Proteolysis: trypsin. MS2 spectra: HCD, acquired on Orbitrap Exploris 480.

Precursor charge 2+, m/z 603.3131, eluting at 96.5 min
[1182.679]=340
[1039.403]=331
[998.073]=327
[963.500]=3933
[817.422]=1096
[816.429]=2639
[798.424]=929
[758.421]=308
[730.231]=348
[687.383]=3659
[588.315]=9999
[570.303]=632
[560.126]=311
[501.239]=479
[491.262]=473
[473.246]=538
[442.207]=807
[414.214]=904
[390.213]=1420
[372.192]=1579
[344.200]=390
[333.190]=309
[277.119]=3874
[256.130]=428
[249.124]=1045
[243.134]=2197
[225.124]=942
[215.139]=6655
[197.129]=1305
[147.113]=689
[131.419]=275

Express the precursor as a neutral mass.
Computed: 1204.612 Da. Method: (m/z − 1.00728) × 2.

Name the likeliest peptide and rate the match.
ELFEVPTGWK
Match confidence: confident, 99%

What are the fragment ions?
y1+: 147.113
internal VP: 197.129
a2+: 215.139
b2-H2O+: 225.124
b2+: 243.134
internal FE-CO: 249.124
internal PTG: 256.130
internal FE: 277.119
y2+: 333.190
b3-H2O+: 372.192
y3+: 390.213
internal PTGW: 442.207
y4-H2O+: 473.246
y4+: 491.262
b4-H2O+: 501.239
y5-H2O+: 570.303
y5+: 588.315
y6+: 687.383
y7-H2O+: 798.424
y8+: 963.500

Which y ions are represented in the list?
y1, y2, y3, y4, y5, y6 and y8.